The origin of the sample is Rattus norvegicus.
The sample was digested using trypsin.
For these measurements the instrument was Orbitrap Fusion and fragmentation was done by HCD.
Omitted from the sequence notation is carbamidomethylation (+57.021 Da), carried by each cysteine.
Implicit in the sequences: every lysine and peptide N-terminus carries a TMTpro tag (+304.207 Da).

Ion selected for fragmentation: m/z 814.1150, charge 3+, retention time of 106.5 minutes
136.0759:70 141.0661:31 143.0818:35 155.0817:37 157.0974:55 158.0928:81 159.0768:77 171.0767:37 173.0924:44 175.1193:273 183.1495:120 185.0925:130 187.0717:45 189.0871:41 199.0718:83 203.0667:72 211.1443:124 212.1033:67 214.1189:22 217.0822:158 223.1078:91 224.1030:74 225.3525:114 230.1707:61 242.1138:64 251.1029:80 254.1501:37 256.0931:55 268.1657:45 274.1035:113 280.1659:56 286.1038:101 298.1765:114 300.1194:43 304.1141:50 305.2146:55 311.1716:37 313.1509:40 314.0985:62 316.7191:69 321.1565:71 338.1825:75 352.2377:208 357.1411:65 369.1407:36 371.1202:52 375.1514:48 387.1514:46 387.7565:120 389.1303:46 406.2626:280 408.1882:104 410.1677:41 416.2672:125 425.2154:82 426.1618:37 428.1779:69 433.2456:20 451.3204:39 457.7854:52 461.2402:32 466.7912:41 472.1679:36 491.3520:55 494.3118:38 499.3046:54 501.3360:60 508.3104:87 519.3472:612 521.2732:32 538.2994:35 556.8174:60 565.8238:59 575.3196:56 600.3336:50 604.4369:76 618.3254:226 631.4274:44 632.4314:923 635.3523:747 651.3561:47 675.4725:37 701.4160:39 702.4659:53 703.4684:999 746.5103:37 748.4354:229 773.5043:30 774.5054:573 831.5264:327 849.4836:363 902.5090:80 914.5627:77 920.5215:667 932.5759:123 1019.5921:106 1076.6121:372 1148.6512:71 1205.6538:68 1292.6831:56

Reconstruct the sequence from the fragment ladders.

With a charge of 3+, the precursor at m/z 814.1150 amounts to 2439.323 Da as a neutral molecule.

The y series is read from the C-terminus and starts from water plus a proton (19.018):
y1 175.1193: +156.1015 = R
y2 338.1825: +163.0632 = Y
y3 425.2154: +87.0329 = S
y4 538.2994: +113.0840 = L/I
y5 635.3523: +97.0529 = P
y6 748.4354: +113.0831 = L/I
y7 849.4836: +101.0482 = T
y8 920.5215: +71.0379 = A
y9 1019.5921: +99.0706 = V
y10 1076.6121: +57.0200 = G
y11 1205.6538: +129.0417 = E
y12 1292.6831: +87.0293 = S
Subtracting the last y ion from MH+: 1147.65 = an unread stretch

b ions: N-terminus first, starting mass one proton (1.007):
b1 406.2626: +405.2553 = T with the terminal +304.21
b2 519.3472: +113.0846 = L/I
b3 632.4314: +113.0842 = L/I
b4 703.4684: +71.0370 = A
b5 774.5054: +71.0370 = A
b6 831.5264: +57.0210 = G
b7 932.5759: +101.0495 = T
b9 1148.6512: +216.0753 = a mass that would fit D + T, or E + S

Sequence with mass gaps: TLLAAGT<216.0753>SEGVATLPLSYR. Leu and Ile weigh the same, so both are written L.

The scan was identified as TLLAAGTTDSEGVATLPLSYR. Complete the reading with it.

- TD: calculated 216.075, observed 216.0753
Peptide mass: 2439.318 Da (calculated).

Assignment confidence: 0.99
Labelled peaks: 136.0759 imm(Y); 141.0661 GT-H2O internal; 143.0818 AA internal; 155.0817 AT-H2O internal; 157.0974 GV internal; 158.0928 y1-NH3; 159.0768 GT internal; 173.0924 AT internal; 175.1193 y1; 183.1495 LP-CO internal; 187.0717 EG internal; 189.0871 TD-CO internal; 199.0718 TD-H2O internal; 203.0667 DS internal; 211.1443 LP internal; 217.0822 TD internal; 223.1078 SY-CO internal; 251.1029 SY internal; 256.0931 SEG-H2O internal; 274.1035 SEG internal; 280.1659 PLS-H2O internal; 286.1038 TDS-H2O internal; 298.1765 PLS internal; 304.1141 TDS internal; 305.2146 whole tag; 321.1565 y2-NH3; 338.1825 y2; 375.1514 GTTD internal; 389.1303 DSEG internal; 406.2626 b1; 408.1882 y3-NH3; 425.2154 y3; 461.2402 PLSY internal; 491.3520 a2; 501.3360 b2-H2O; 519.3472 b2; 521.2732 y4-NH3; 538.2994 y4; 604.4369 a3; 618.3254 y5-NH3; 632.4314 b3; 635.3523 y5; 675.4725 a4; 703.4684 b4; 746.5103 a5; 748.4354 y6; 774.5054 b5; 831.5264 b6; 849.4836 y7; 902.5090 y8-H2O; 914.5627 b7-H2O; 920.5215 y8; 932.5759 b7; 1019.5921 y9; 1076.6121 y10; 1148.6512 b9; 1205.6538 y11; 1292.6831 y12